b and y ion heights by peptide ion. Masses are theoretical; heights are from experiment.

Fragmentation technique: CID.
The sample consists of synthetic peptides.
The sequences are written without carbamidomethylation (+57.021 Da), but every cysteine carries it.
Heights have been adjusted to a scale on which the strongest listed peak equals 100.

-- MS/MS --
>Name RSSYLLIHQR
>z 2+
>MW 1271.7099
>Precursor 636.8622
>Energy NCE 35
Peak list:
244.140, 5 = b2+
303.178, 14 = y2+
304.164, 2 = b5++
331.172, 3 = b3+
360.706, 3 = b6++
390.248, 3 = y6++
417.248, 3 = b7++
440.236, 38 = y3+
471.780, 7 = y7++
485.777, 30 = b8++
494.236, 27 = b4+
515.296, 5 = y8++
549.806, 42 = b9++
553.320, 32 = y4+
558.812, 23 = y9++
607.320, 100 = b5+
666.405, 20 = y5+
720.404, 37 = b6+
779.489, 19 = y6+
833.488, 89 = b7+
942.552, 29 = y7+
970.547, 66 = b8+
1029.584, 31 = y8+
1098.605, 78 = b9+
1116.616, 79 = y9+

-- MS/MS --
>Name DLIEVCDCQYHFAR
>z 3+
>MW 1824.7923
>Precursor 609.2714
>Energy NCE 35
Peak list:
175.119, 1 = y1+
229.118, 11 = b2+
342.202, 9 = b3+
393.224, 1 = y3+
411.206, 1 = y6++
471.245, 7 = b4+
491.222, 5 = y7++
530.283, 1 = y4+
548.735, 5 = y8++
570.313, 6 = b5+
628.750, 29 = y9++
678.285, 40 = y10++
717.295, 1 = b11++
730.344, 1 = b6+
742.806, 100 = y11++
790.829, 1 = b12++
799.348, 66 = y12++
821.405, 1 = y6+
845.371, 1 = b7+
855.890, 1 = y13++
981.436, 1 = y7+
1005.402, 1 = b8+
1296.524, 1 = b10+

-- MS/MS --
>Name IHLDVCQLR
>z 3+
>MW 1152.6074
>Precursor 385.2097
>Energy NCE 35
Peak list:
126.079, 1 = b2++
144.605, 1 = y2++
175.119, 38 = y1+
182.621, 1 = b3++
208.634, 4 = y3++
240.134, 2 = b4++
251.150, 3 = b2+
288.203, 66 = y2+
288.650, 66 = y4++
289.668, 21 = b5++
338.184, 9 = y5++
364.234, 7 = b3+
369.684, 67 = b6++
395.697, 3 = y6++
416.262, 100 = y3+
433.713, 29 = b7++
452.239, 3 = y7++
479.261, 19 = b4+
490.255, 11 = b8++
520.769, 3 = y8++
576.292, 22 = y4+
578.330, 40 = b5+
675.361, 1 = y5+
738.360, 2 = b6+
866.419, 2 = b7+

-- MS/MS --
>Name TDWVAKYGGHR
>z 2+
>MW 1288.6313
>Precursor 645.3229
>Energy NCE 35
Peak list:
217.082, 2 = b2+
295.146, 1 = y5++
312.178, 3 = y2+
351.184, 1 = b6++
359.193, 2 = y6++
369.199, 5 = y3+
394.712, 4 = y7++
403.161, 23 = b3+
426.221, 19 = y4+
444.246, 7 = y8++
461.227, 1 = b8++
502.230, 13 = b4+
537.286, 100 = y9++
558.267, 3 = b10++
573.267, 12 = b5+
589.284, 51 = y5+
594.799, 5 = y10++
701.362, 3 = b6+
717.379, 25 = y6+
788.416, 57 = y7+
864.425, 7 = b7+
887.485, 13 = y8+
921.446, 2 = b8+
978.468, 2 = b9+
1073.564, 2 = y9+
1115.527, 17 = b10+

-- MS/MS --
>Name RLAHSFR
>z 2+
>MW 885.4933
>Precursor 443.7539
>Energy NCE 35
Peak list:
175.119, 73 = y1+
239.648, 6 = b4++
270.192, 6 = b2+
273.643, 17 = y4++
283.164, 17 = b5++
309.161, 24 = y5++
322.187, 12 = y2+
341.230, 14 = b3+
356.698, 15 = b6++
365.703, 60 = y6++
409.219, 16 = y3+
478.288, 29 = b4+
546.278, 18 = y4+
565.320, 26 = b5+
617.315, 46 = y5+
712.389, 100 = b6+
730.399, 80 = y6+

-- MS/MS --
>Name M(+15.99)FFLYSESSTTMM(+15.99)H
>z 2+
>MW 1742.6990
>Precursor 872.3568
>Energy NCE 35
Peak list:
295.111, 17 = b2+
303.112, 1 = y2+
434.153, 8 = y3+
442.180, 44 = b3+
470.181, 4 = y8++
513.697, 1 = y9++
535.200, 19 = y4+
555.264, 21 = b4+
595.229, 1 = y10++
636.248, 16 = y5+
718.327, 38 = b5+
723.280, 29 = y6+
725.305, 7 = y12++
798.839, 3 = y13++
805.359, 12 = b6+
810.312, 54 = y7+
934.401, 13 = b7+
939.355, 24 = y8+
1021.434, 14 = b8+
1026.387, 100 = y9+
1108.466, 8 = b9+
1189.450, 85 = y10+
1209.513, 5 = b10+
1302.534, 41 = y11+
1310.561, 3 = b11+
1441.601, 1 = b12+
1449.603, 18 = y12+
1588.637, 5 = b13+
1596.671, 1 = y13+

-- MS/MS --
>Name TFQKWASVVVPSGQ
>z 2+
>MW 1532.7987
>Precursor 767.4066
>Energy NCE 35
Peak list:
249.123, 1 = b2+
291.130, 1 = y3+
377.182, 1 = b3+
388.183, 54 = y4+
425.216, 1 = b7++
487.251, 77 = y5+
505.277, 3 = b4+
524.285, 1 = b9++
579.319, 3 = y11++
586.320, 19 = y6+
622.345, 1 = b11++
643.349, 7 = y12++
665.861, 9 = b12++
685.388, 16 = y7+
691.356, 4 = b5+
694.372, 49 = b13++
762.393, 1 = b6+
772.420, 1 = y8+
843.457, 1 = y9+
849.425, 8 = b7+
948.494, 35 = b8+
1029.536, 3 = y10+
1047.562, 100 = b9+
1146.631, 70 = b10+
1157.631, 1 = y11+
1243.683, 1 = b11+
1285.690, 2 = y12+
1330.715, 1 = b12+
1387.737, 10 = b13+
1432.758, 1 = y13+

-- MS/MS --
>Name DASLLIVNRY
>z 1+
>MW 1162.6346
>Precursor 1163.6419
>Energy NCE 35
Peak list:
338.182, 1 = y2+
387.187, 1 = b4+
452.225, 1 = y3+
500.271, 5 = b5+
551.294, 2 = y4+
613.356, 3 = b6+
664.378, 1 = y5+
712.424, 1 = b7+
777.462, 1 = y6+
826.467, 1 = b8+
890.546, 2 = y7+
977.578, 3 = y8+
982.568, 12 = b9+
1048.615, 100 = y9+

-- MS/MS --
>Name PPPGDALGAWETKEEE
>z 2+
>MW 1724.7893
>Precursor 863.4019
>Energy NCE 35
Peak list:
277.103, 1 = y2+
292.166, 1 = b3+
349.187, 2 = b4+
406.146, 2 = y3+
464.214, 25 = b5+
511.227, 1 = y8++
534.241, 9 = y4+
535.251, 5 = b6+
631.799, 1 = y11++
635.288, 26 = y5+
648.335, 11 = b7+
660.833, 1 = b13++
689.312, 2 = y12++
705.357, 4 = b8+
717.823, 2 = y13++
725.354, 18 = b14++
764.331, 10 = y6+
766.349, 23 = y14++
776.394, 20 = b9+
789.875, 46 = b15++
814.876, 100 = y15++
950.410, 16 = y7+
962.473, 13 = b10+
1021.447, 4 = y8+
1078.469, 17 = y9+
1091.516, 33 = b11+
1191.553, 7 = y10+
1192.563, 18 = b12+
1262.590, 24 = y11+
1320.658, 10 = b13+
1377.617, 1 = y12+
1434.638, 1 = y13+
1449.701, 2 = b14+
1531.691, 19 = y14+
1578.743, 1 = b15+
1628.744, 2 = y15+

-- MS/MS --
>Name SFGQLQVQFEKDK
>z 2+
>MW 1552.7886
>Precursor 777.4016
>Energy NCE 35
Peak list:
235.108, 7 = b2+
262.140, 9 = y2+
292.129, 2 = b3+
390.235, 14 = y3+
397.706, 1 = y6++
420.188, 10 = b4+
447.240, 3 = y7++
511.269, 1 = y8++
519.277, 14 = y4+
533.272, 14 = b5+
567.811, 6 = y9++
631.841, 13 = y10++
660.351, 100 = y11++
661.330, 14 = b6+
666.346, 35 = y5+
704.349, 3 = b12++
733.886, 13 = y12++
760.399, 26 = b7+
794.404, 27 = y6+
888.457, 5 = b8+
893.473, 65 = y7+
1021.531, 62 = y8+
1035.526, 7 = b9+
1134.615, 51 = y9+
1164.568, 10 = b10+
1262.674, 4 = y10+
1292.663, 4 = b11+
1319.695, 13 = y11+
1407.690, 18 = b12+

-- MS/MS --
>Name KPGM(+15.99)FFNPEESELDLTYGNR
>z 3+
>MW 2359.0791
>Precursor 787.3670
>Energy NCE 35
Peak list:
226.155, 1 = b2+
255.127, 1 = y4++
283.176, 3 = b3+
289.144, 8 = b5++
289.162, 8 = y2+
305.651, 2 = y5++
346.183, 39 = y3+
362.193, 1 = y6++
362.678, 1 = b6++
419.699, 5 = b7++
419.706, 5 = y7++
430.212, 7 = b4+
468.226, 6 = b8++
476.248, 2 = y8++
509.247, 98 = y4+
532.747, 9 = b9++
577.280, 8 = b5+
584.286, 22 = y10++
597.268, 24 = b10++
610.294, 100 = y5+
640.784, 10 = b11++
648.807, 19 = y11++
705.306, 73 = b12++
713.328, 16 = y12++
723.378, 63 = y6+
724.349, 18 = b6+
761.848, 78 = b13++
761.855, 78 = y13++
819.361, 65 = b14++
838.392, 92 = b7+
838.405, 92 = y7+
875.903, 66 = b15++
892.410, 9 = y15++
926.427, 82 = b16++
935.444, 17 = b8+
951.489, 59 = y8+
965.945, 5 = y16++
1007.959, 43 = b17++
1036.469, 27 = b18++
1064.487, 6 = b9+
1067.973, 4 = y18++
1080.532, 10 = y9+
1093.491, 15 = b19++
1116.499, 3 = y19++
1167.564, 14 = y10+
1193.530, 12 = b10+
1280.562, 5 = b11+
1296.607, 4 = y11+
1409.604, 8 = b12+
1522.688, 1 = b13+
1522.702, 1 = y13+
1637.715, 3 = b14+

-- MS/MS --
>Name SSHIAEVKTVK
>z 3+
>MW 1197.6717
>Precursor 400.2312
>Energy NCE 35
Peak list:
147.113, 10 = y1+
174.118, 1 = y3++
175.071, 5 = b2+
213.111, 1 = b4++
238.166, 2 = y4++
246.181, 1 = y2+
248.629, 1 = b5++
287.700, 100 = y5++
312.130, 6 = b3+
313.151, 2 = b6++
347.229, 14 = y3+
352.221, 2 = y6++
387.740, 11 = y7++
425.214, 5 = b4+
426.732, 2 = b8++
444.282, 13 = y8++
475.324, 8 = y4+
477.256, 3 = b9++
496.251, 4 = b5+
512.811, 29 = y9++
526.790, 11 = b10++
556.327, 6 = y10++
574.392, 3 = y5+
625.294, 33 = b6+
703.435, 2 = y6+
724.362, 5 = b7+
774.472, 4 = y7+
852.457, 1 = b8+
887.556, 1 = y8+
953.505, 1 = b9+

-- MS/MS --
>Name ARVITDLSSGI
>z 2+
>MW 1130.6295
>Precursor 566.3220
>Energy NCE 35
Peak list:
189.123, 23 = y2+
228.146, 4 = b2+
271.176, 1 = b5++
276.155, 30 = y3+
327.214, 10 = b3+
363.187, 42 = y4+
385.232, 4 = b7++
428.748, 5 = b8++
440.298, 43 = b4+
472.264, 8 = b9++
476.271, 15 = y5+
500.775, 50 = b10++
541.346, 21 = b5+
591.298, 14 = y6+
656.373, 21 = b6+
692.346, 32 = y7+
769.457, 100 = b7+
805.430, 5 = y8+
856.489, 87 = b8+
904.499, 26 = y9+
943.521, 66 = b9+
1000.542, 46 = b10+
1060.600, 1 = y10+